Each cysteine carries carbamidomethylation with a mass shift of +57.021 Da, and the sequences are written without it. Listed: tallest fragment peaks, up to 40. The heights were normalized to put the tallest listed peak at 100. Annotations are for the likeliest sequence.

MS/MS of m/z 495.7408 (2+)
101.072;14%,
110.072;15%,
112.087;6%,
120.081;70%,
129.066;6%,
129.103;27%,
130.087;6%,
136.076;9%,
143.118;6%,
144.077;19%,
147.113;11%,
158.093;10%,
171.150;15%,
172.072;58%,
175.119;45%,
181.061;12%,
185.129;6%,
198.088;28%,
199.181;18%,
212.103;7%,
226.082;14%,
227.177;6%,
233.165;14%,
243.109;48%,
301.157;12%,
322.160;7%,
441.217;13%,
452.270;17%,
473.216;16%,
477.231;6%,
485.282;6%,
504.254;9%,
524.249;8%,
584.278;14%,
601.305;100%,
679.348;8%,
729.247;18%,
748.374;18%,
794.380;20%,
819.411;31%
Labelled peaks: 101.072 -> immonium Q, 112.087 -> immonium R-NH3, 120.081 -> immonium F, 144.077 -> a1+, 158.093 -> y1-NH3+, 172.072 -> b1+, 175.119 -> y1+, 212.103 -> internal-PN, 226.082 -> b2-NH3+, 243.109 -> b2+, 301.157 -> y5++, 504.254 -> y4+, 584.278 -> y5-NH3+, 601.305 -> y5+, 748.374 -> y6+, 819.411 -> y7+
Top hit: [+43.0058]-QAFPNTNR
P(correct): 99%
Modified residues: carbamylation on the N-terminus; Molecular formula: C41H63N15O14; Theoretical neutral mass: 989.4679 Da; Error: -0.9 ppm; Explained intensity: 61%; Bond coverage: 5 of 7; Species: Homo sapiens; Neutral mass: 989.467 Da; Residues the ladder does not order: N5-N7

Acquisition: The sample is from Homo sapiens. The sample: material: liver tissue; method: LC-MS/MS, Q Exactive HF. Enzymatic digestion was performed using trypsin. The peptide ions were fragmented by HCD.